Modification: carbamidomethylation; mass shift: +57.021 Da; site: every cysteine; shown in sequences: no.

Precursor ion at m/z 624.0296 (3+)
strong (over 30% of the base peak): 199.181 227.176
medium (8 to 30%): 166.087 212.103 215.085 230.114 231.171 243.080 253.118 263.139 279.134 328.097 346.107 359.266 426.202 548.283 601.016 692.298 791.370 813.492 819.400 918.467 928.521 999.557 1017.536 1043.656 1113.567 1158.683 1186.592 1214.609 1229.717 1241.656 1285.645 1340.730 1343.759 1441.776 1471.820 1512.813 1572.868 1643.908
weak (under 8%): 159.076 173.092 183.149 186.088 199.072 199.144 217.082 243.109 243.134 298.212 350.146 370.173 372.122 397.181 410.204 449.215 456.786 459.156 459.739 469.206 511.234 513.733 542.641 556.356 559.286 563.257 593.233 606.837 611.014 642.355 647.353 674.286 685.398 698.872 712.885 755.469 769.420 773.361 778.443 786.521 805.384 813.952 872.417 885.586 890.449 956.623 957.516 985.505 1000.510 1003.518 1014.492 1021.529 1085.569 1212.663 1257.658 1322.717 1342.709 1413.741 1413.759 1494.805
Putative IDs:
1. LLATGANADSAVRATVKVL | 99%
PTMs: none
Monoisotopic mass: 1869.0684 Da
Mass error: -0.7 ppm
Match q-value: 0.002
Source protein: Peptidase M16 N-terminal domain-containing protein (ucr-2.3, Q9TZ33)
Residues: 322-340
Species: Caenorhabditis elegans
Order not shown by the fragments: G5-A6, R13-V16, V18-L19
What each peak is:
199.18: a2+
212.10: int ATG-H2O
227.18: b2+
230.11: int ATG
231.17: y2+
243.11: int GAN
298.21: b3+
359.27: y3+
647.35: b14-H2O++
786.52: y7+
813.95: y17-NH3++
885.59: y8+
956.62: y9+
1043.66: y10+
1158.68: y11+
1229.72: y12+
1343.76: y13+
1471.82: y15+
1572.87: y16+
1643.91: y17+

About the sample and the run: Organism(s): Caenorhabditis elegans. Sample details: strain: syp-4::ha(ie29); gfp::cosa-1(meIs8); genotype: HA-tagged SYP-4, GFP-tagged COSA-1; material: meiotic nuclei from germline; time: young adult (48 hours after L1); medium: peptone-enriched nematode growth medium with E. coli OP50; treatment: bait: anti-HA antibody (SYP-4::HA); extract: anti-HA immunoprecipitation, in-gel digestion. The digest was prepared with chymotrypsin.